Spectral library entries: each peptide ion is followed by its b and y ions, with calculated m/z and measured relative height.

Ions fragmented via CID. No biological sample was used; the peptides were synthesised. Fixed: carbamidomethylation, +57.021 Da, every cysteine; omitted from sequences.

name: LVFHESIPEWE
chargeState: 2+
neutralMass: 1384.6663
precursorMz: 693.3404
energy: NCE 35
Mz: [334.140,560.235,619.814,626.330,673.319,713.362,826.446,923.499,1052.541,1238.620]
intensity: [8.0,97.0,18.0,2.0,2.0,3.0,100.0,2.0,13.0,2.0]
ann: ["y2","y4","b10++","b5","y5","b6","b7","b8","b9","b10"]

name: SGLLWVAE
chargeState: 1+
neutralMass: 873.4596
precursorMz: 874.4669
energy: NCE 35
Mz: [371.229,504.245,557.308,617.329,656.377,727.414,730.413]
intensity: [4.0,13.0,35.0,3.0,100.0,54.0,1.0]
ann: ["b4","y4","b5","y5","b6","b7","y6"]

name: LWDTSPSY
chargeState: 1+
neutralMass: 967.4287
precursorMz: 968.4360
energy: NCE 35
Mz: [300.171,366.166,415.198,453.198,516.245,554.246,603.277,669.273,700.330,787.362,855.352]
intensity: [3.0,61.0,13.0,23.0,4.0,7.0,100.0,11.0,5.0,22.0,3.0]
ann: ["b2","y3","b3","y4","b4","y5","b5","y6","b6","b7","y7"]

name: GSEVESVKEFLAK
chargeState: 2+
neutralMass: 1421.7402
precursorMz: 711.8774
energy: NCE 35
Mz: [218.150,274.103,331.234,368.224,373.172,408.709,417.758,461.274,473.230,478.302,502.214,525.795,546.764,575.329,589.246,603.306,607.345,638.825,639.851,683.367,688.315,735.440,816.410,834.508,921.540,945.452,1050.583,1092.521,1149.651,1205.605,1276.642,1278.694]
intensity: [9.2,13.8,9.2,1.5,10.8,3.1,4.6,10.8,9.2,32.3,15.4,23.1,15.4,73.8,44.6,6.2,43.1,9.2,43.1,50.8,29.2,69.2,6.2,33.8,100.0,24.6,90.8,15.4,21.5,24.6,35.4,4.6]
ann: ["y2","b3","y3","y6++","b4","b8++","y7++","y8++","b9++","y4","b5","y9++","b10++","y10++","b6","b11++","y5","b12++","y11++","y12++","b7","y6","b8","y7","y8","b9","y9","b10","y10","b11","b12","y11"]

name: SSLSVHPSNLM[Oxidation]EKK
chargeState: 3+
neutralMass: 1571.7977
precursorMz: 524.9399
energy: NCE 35
Mz: [175.071,275.208,288.155,375.187,481.752,550.282,551.286,599.816,611.315,643.332,649.806,699.874,713.853,743.390,962.498]
intensity: [5.0,3.0,1.0,2.0,10.0,8.0,6.0,8.0,3.0,40.0,2.0,100.0,2.0,9.0,3.0]
ann: ["b2","y2","b3","b4","y8++","y9++","y4","y10++","b6","y11++","b12++","y12++","b13++","y13++","y8"]

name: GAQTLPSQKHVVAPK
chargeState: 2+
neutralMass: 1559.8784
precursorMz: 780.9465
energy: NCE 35
Mz: [244.166,257.124,315.203,358.172,414.271,453.780,471.256,513.340,545.822,574.315,602.364,623.849,650.398,652.888,659.367,707.894,716.917,752.436,906.552,993.584,1090.637,1147.622,1203.721,1246.690,1304.769,1317.727]
intensity: [5.0,2.0,6.0,4.0,4.0,12.0,7.0,3.0,7.0,1.0,5.0,3.0,10.0,6.0,13.0,5.0,6.0,1.0,1.0,2.0,100.0,7.0,5.0,15.0,2.0,17.0]
ann: ["y2","b3","y3","b4","y4","y8++","b5","y5","y10++","b11++","y11++","b12++","y6","y12++","b13++","b14++","y13++","y14++","y8","y9","y10","b11","y11","b12","y12","b13"]

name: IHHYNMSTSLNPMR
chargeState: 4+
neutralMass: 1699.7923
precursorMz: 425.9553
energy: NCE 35
Mz: [202.110,251.150,259.131,306.159,315.673,357.827,395.522,398.682,403.212,409.713,433.536,492.721,517.255,518.749,536.237,592.779,649.801,665.315]
intensity: [20.0,4.0,23.0,5.0,4.0,4.0,6.0,1.0,74.0,2.0,17.0,6.0,32.0,22.0,100.0,52.0,25.0,2.0]
ann: ["y3++","b2","y4++","y2","y5++","b9+++","b10+++","b6++","y3","y7++","b11+++","b8++","y4","y9++","b9++","b10++","b11++","b5"]

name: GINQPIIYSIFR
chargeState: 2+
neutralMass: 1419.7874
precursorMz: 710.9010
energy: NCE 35
Mz: [285.156,322.187,413.214,435.271,504.797,510.267,522.303,568.827,623.351,625.848,685.367,736.435,798.451,899.499,911.535,986.531,1008.588,1099.615,1136.646,1246.683,1250.689]
intensity: [5.0,6.0,14.0,5.0,4.0,2.0,20.0,4.0,6.0,39.0,31.0,12.0,14.0,10.0,7.0,2.0,100.0,3.0,7.0,2.0,2.0]
ann: ["b3","y2","b4","y3","y8++","b5","y4","y9++","b6","y10++","y5","b7","y6","b8","y7","b9","y8","b10","y9","b11","y10"]

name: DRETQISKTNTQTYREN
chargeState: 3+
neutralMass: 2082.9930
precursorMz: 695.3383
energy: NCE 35
Mz: [272.135,315.646,401.178,415.704,418.204,456.215,479.751,502.226,513.236,530.275,563.760,581.268,587.297,627.807,630.284,637.820,671.323,682.315,701.850,727.865,743.368,752.374,791.895,810.374,830.400,833.905,842.418,906.940,911.422,911.956,958.495,976.477,1025.465,1059.543,1126.512,1254.607]
intensity: [2.9,5.7,11.4,5.7,11.4,2.9,5.7,8.6,2.9,57.1,8.6,28.6,57.1,28.6,60.0,14.3,37.1,40.0,2.9,8.6,100.0,2.9,8.6,48.6,74.3,8.6,8.6,11.4,62.8,25.7,68.5,5.7,57.1,2.9,48.6,2.9]
ann: ["b2","b5++","b3","b7++","y3","y7++","b8++","b4","y8++","b9++","y9++","y4","b10++","y10++","b5","b11++","y11++","y5","b12++","y12++","b6","b13++","y13++","y6","b7","b14++","y14++","y15++","y7","b15++","b8","b16++","y8","b9","y9","y10"]